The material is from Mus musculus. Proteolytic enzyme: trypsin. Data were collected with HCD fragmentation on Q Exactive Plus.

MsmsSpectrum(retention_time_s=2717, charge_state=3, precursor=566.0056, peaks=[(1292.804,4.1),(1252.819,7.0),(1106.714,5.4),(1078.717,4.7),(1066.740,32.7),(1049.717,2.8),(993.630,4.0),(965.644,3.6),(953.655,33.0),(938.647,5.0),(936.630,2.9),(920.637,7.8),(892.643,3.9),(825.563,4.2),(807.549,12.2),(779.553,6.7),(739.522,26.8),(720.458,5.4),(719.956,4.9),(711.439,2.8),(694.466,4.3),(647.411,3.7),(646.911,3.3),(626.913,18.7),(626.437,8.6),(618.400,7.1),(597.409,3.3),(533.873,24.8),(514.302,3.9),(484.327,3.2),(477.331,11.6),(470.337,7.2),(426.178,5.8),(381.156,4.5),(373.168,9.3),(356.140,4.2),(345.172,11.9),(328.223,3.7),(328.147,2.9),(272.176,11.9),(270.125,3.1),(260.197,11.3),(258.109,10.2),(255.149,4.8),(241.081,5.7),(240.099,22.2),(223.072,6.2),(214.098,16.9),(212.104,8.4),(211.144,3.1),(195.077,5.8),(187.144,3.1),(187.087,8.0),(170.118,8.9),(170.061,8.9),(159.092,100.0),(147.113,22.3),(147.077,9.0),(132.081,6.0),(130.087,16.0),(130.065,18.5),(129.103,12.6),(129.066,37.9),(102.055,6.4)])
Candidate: EQWWLK(hib)LRPILK - 0.90
Chemical formula: C83H130N20O18
Mass error: +4.6 ppm
Intensity explained: 65%
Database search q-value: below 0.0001
From protein: ATP-dependent 6-phosphofructokinase, muscle type (Pfkm, P47857)
Taxon: Mus musculus
Neutral mass: 1694.995 Da
Annotation: {"147.113": "y1", "260.197": "y2", "187.144": "y3^2", "470.337": "y4", "626.437": "y5", "739.522": "y6", "953.655": "y7", "477.331": "y7^2", "1066.740": "y8", "533.873": "y8^2", "1252.819": "y9", "626.913": "y9^2", "719.956": "y10^2", "258.109": "b2", "129.103": "y1-18", "130.087": "y1-17", "936.630": "y7-17", "1049.717": "y8-17", "618.400": "y9-17^2", "711.439": "y10-17^2", "240.099": "b2-18", "241.081": "b2-17", "426.178": "b3-18", "102.055": "a1", "211.144": "int(PI)", "328.223": "int(LK(hib))", "345.172": "int(WW-28)", "373.168": "int(WW)", "484.327": "int(K(hib)LR)", "514.302": "int(WLK(hib))", "597.409": "int(LK(hib)LR)", "159.092": "imm(W)", "720.458": "y10^2 iso1"}